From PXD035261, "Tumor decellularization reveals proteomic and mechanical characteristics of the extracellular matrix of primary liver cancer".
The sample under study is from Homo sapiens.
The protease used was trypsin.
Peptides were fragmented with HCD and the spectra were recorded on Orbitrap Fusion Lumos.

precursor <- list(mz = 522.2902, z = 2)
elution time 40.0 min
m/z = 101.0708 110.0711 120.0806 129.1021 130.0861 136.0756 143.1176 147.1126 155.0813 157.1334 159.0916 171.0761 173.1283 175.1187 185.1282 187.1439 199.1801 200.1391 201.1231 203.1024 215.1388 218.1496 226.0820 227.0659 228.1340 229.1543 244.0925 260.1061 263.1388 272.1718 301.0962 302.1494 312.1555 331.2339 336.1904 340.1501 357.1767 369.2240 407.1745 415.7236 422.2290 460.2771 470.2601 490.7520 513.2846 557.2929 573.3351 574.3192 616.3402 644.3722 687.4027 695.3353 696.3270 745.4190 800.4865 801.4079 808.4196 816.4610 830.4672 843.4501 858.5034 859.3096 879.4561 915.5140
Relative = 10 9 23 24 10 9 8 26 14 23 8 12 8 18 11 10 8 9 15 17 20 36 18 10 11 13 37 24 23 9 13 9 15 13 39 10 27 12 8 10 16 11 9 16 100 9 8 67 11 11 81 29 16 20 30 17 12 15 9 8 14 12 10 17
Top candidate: QDILNEIAK (0.99)
Theoretical neutral mass: 1042.5659 Da; Matched intensity: 56%; Cleavages seen: 8 of 8; Protein: Ras GTPase-activating-like protein IQGAP2 (IQGAP2, Q13576); Observed mass: 1042.566 Da; Order not shown by the fragments: none
Annotated peaks: {"147.1126": "y1", "218.1496": "y2", "331.2339": "y3", "460.2771": "y4", "574.3192": "y5", "687.4027": "y6", "800.4865": "y7", "915.5140": "y8", "244.0925": "b2", "357.1767": "b3", "470.2601": "b4", "129.1021": "y1-H2O", "130.0861": "y1-NH3", "200.1391": "y2-H2O", "201.1231": "y2-NH3", "557.2929": "y5-NH3", "226.0820": "b2-H2O", "227.0659": "b2-NH3", "340.1501": "b3-NH3", "695.3353": "b6-H2O", "808.4196": "b7-H2O", "879.4561": "b8-H2O", "101.0708": "a1", "513.2846": "p-H2O++", "157.1334": "internal-IA-CO", "185.1282": "internal-IA", "228.1340": "internal-LN"}